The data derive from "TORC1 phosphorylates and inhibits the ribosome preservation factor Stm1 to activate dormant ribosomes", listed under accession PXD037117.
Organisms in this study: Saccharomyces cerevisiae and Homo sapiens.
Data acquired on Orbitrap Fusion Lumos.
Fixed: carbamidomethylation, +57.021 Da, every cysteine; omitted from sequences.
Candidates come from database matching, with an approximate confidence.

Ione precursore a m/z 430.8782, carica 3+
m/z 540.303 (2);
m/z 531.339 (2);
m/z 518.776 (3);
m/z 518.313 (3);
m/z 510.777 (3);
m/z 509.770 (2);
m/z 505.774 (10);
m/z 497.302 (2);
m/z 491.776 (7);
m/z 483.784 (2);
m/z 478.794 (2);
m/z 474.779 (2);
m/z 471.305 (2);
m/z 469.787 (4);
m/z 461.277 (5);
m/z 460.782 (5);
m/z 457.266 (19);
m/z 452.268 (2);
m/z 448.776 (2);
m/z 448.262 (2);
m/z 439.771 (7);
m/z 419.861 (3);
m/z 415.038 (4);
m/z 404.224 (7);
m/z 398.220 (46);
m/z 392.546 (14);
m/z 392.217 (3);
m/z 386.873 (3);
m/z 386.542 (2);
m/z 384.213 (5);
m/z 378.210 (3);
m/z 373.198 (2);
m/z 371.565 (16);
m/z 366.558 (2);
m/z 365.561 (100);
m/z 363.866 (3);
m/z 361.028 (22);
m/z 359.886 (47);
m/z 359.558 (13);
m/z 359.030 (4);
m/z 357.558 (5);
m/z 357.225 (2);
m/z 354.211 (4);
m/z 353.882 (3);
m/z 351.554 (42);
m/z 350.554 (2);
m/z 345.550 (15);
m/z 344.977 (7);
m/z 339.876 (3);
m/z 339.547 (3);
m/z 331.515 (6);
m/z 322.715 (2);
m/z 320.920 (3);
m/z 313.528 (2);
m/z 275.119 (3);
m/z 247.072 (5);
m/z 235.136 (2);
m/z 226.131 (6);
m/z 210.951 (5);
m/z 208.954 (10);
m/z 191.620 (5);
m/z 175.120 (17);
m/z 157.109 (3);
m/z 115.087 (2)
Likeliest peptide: RS[+79.9663]RS[+79.9663]ISLRR [probable, 95%]
Molecular formula: C45H89N21O19P2
Precursor error: +0.7 ppm
Observed mass: 1289.613 Da
Peak assignments: [(157.109, "y1-H2O"), (175.120, "y1"), (191.620, "b3-H3PO4++"), (226.131, "b2-H3PO4"), (275.119, "b4-H3PO4++"), (322.715, "y5++"), (357.225, "y6-H3PO4++"), (398.220, "precursor-H3PO4+++"), (509.770, "b8-H3PO4++"), (518.776, "y8-H3PO4++"), (531.339, "y4")]